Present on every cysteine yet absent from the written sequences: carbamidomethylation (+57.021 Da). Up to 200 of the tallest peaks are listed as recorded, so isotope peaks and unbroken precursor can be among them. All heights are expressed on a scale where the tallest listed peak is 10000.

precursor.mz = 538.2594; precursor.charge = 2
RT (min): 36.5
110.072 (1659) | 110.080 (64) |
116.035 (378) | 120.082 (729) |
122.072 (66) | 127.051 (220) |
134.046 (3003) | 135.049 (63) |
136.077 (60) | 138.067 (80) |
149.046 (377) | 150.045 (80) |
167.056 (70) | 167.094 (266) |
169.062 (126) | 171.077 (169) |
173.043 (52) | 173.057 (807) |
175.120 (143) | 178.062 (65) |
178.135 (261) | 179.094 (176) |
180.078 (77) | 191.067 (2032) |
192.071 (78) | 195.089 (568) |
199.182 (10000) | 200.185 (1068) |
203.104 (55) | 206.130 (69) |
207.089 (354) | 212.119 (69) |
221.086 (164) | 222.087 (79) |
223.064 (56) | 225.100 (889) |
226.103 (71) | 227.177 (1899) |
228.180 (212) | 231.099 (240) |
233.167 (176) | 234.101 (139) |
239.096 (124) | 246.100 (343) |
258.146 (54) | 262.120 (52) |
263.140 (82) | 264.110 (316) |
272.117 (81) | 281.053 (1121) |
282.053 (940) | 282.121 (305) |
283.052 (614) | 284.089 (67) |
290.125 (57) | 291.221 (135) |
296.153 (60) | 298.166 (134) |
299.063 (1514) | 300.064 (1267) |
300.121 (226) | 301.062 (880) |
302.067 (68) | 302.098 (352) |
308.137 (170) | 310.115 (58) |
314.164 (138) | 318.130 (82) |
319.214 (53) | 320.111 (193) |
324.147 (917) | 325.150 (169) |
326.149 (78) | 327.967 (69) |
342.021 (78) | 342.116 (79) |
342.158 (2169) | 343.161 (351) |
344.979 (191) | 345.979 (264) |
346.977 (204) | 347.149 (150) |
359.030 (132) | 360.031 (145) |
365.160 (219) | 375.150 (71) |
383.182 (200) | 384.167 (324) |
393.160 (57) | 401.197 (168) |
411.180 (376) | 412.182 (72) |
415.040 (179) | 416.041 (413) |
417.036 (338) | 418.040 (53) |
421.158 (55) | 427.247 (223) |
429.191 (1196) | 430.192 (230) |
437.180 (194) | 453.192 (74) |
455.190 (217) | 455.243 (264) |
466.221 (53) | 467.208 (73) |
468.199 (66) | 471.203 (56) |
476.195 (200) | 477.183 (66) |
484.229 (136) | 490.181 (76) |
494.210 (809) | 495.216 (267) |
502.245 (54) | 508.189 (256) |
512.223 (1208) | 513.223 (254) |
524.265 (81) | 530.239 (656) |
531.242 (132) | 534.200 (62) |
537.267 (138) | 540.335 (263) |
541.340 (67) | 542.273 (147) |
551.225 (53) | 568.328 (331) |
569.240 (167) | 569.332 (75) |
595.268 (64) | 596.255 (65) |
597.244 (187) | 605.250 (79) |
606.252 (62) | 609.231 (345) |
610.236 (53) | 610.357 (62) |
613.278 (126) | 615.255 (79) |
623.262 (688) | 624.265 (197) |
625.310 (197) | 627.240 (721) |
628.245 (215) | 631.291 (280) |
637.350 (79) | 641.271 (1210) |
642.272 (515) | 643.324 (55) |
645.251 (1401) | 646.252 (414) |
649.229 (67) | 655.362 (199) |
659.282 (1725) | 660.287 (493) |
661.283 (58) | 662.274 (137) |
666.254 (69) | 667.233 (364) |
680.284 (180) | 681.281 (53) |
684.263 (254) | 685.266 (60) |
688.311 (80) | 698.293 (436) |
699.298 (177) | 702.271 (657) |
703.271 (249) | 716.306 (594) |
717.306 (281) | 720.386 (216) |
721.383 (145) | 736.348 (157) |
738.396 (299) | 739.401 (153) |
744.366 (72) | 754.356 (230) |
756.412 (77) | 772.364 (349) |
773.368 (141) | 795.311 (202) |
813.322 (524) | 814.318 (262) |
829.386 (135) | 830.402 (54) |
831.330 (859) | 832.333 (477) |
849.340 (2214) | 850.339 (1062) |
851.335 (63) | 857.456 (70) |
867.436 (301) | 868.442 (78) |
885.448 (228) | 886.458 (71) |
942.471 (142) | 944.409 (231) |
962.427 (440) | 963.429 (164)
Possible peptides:
- LLFGHSTEGD (prob. 0.99)
Modified residues: none | Chemical formula: C47H70N12O17 | Error: +5.6 ppm | Backbone bonds with an ion: 9 of 9 | Observed mass: 1074.504 Da
Annotated peaks: a2 = 199.18 | y1 = 134.05 | y8 = 849.34 | int(FGH) = 342.16 | y2 = 191.07 | b2 = 227.18 | immonium H = 110.07 | y6 = 645.25 | int(FGHS) = 429.19 | a2 isotope = 200.19 | y8 isotope = 850.34 | int(HS) = 225.10 | y8-H2O = 831.33 | y2-H2O = 173.06 | immonium F = 120.08 | y6-H2O = 627.24 | y7 = 702.27 | int(GH) = 195.09 | y8-H2O isotope = 832.33 | y9 = 962.43 | y6 isotope = 646.25 | y1-H2O = 116.04 | int(HS-H2O) = 207.09 | y3-H2O = 302.10 | int(FGH) isotope = 343.16 | b5 = 568.33 | int(GHS-H2O) = 264.11 | int(GHS) = 282.12 | b8-H2O = 867.44 | b7-H2O = 738.40 | int(GH-CO) = 167.09 | int(LFGH) = 455.24 | a5 = 540.34 | y5 = 508.19 | y7-H2O = 684.26 | y7 isotope = 703.27 | int(TE) = 231.10 | y9-H2O = 944.41 | int(FGHS) isotope = 430.19 | b8 = 885.45 | int(STE-H2O) = 300.12 | int(HSTE) = 455.19 | y6-H2O isotope = 628.25 | b2 isotope = 228.18 | b6 = 655.36 | y3 = 320.11 | int(HST-H2O) = 308.14 | y9 isotope = 963.43 | b7-H2O isotope = 739.40 | b9 = 942.47 | int(STE) = 318.13 | b6-H2O = 637.35 | b8-H2O isotope = 868.44 | y2 isotope = 192.07 | int(HST) = 326.15 | b7 = 756.41 | y5-H2O = 490.18 | b5 isotope = 569.33 | int(HS) isotope = 226.10 | int(STEG) = 375.15 | b8 isotope = 886.46 | a8 = 857.46 | a5 isotope = 541.34 | y1 isotope = 135.05 | y8 2nd isotope = 851.34 | y7-H2O isotope = 685.27 | int(TE-CO) = 203.10 | y4 = 421.16

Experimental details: The sample was sourced from Homo sapiens. Fragmentation = HCD.